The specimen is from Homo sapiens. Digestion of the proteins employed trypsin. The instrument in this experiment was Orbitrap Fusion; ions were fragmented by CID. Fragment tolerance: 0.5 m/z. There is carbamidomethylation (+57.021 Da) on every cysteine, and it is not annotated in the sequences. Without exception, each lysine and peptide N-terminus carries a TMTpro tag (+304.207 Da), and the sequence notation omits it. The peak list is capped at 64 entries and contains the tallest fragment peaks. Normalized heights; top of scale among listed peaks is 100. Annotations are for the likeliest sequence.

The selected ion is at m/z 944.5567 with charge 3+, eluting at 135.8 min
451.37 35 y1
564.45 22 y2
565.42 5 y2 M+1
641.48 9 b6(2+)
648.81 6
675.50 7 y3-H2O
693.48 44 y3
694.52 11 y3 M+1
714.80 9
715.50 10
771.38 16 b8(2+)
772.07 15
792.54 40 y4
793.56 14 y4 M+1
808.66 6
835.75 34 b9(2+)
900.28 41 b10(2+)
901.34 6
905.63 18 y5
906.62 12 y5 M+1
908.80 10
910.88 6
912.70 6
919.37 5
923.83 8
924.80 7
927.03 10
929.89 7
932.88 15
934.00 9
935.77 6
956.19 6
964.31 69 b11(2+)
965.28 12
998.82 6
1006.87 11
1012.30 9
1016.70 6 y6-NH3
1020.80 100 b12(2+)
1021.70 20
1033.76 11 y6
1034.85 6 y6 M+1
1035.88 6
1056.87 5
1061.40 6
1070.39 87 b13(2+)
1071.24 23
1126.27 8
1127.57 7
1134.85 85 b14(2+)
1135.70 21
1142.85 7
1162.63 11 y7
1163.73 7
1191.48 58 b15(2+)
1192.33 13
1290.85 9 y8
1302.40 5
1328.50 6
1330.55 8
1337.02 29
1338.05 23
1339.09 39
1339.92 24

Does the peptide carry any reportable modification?
No reportable modification.

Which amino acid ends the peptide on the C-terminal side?
It is lysine (K).

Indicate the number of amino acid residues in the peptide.
Number of residues: 16.

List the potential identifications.
SLKENTFLQEQLVELK (0.99)